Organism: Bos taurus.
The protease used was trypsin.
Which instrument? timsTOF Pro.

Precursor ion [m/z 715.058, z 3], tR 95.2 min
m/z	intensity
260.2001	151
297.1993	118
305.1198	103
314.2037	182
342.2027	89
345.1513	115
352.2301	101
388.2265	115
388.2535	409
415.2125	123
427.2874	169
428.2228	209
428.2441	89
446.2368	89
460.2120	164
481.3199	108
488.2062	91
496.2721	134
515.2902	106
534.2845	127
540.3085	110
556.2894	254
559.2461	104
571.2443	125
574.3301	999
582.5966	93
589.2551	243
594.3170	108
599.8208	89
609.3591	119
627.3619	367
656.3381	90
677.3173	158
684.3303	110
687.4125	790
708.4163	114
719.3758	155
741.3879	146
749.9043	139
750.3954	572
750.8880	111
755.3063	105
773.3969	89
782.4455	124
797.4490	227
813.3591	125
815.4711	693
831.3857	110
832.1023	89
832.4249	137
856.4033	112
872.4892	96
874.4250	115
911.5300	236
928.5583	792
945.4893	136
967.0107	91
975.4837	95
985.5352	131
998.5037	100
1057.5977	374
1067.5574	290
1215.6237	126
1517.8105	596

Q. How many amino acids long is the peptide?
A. 18 residues in total.

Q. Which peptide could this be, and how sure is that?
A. IVTIAEPFNTELQLWQIK, probability 0.99

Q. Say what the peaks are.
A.
- y2, 260.2001
- y3, 388.2535
- y4, 574.3301
- y5, 687.4125
- y6, 815.4711
- y7, 928.5583
- y8, 1057.5977
- b3, 314.2037
- b4, 427.2874
- b6, 627.3619
- b9, 985.5352
- b11, 1215.6237
- y7-NH3, 911.5300
- y12-H2O++, 749.9043
- y12-NH3++, 750.3954
- b6-H2O, 609.3591
- int(TIAE), 415.2125
- int(QLW), 428.2228
- int(PFNTE), 589.2551